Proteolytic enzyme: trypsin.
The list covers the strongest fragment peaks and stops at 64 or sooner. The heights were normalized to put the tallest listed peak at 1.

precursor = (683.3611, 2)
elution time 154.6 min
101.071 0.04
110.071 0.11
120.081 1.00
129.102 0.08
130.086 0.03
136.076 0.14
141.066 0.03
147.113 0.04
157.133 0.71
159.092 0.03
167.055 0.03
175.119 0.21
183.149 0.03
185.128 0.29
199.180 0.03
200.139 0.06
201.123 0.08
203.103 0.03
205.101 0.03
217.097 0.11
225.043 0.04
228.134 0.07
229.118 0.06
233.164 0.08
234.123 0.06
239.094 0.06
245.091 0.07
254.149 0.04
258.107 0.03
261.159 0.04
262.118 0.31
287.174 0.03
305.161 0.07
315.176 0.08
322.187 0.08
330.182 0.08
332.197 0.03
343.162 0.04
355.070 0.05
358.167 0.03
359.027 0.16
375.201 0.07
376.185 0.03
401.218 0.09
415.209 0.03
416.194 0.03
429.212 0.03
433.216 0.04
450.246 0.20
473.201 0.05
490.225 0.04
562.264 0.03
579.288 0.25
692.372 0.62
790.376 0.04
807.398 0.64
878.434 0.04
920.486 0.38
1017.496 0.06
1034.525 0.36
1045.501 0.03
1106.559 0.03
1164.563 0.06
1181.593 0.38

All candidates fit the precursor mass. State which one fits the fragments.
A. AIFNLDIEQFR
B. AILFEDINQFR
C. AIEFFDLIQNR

Answer: A (AIFNLDIEQFR). For the b and y ions, the match counts are 11 for A, 5 for B and 3 for C.

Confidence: near certain
Peak identities: imm. Q (101.071); imm. F (120.081); a2 (157.133); y1 (175.119); b2 (185.128); int. NL-CO (200.139); int. LD-CO (201.123); int. NL (228.134); int. LD (229.118); int. IF-CO (233.164); int. FN-CO (234.123); int. EQ (258.107); int. IF (261.159); int. FN (262.118); y2-NH3 (305.161); y2 (322.187); b3 (332.197); int. NLD (343.162); int. IFN (375.201); b4-NH3 (429.212); y3-NH3 (433.216); y3 (450.246); int. FNLD (490.225); y4-NH3 (562.264); y4 (579.288); y5 (692.372); y6-NH3 (790.376); y6 (807.398); y7 (920.486); y8-NH3 (1017.496); y8 (1034.525); y9-NH3 (1164.563); y9 (1181.593)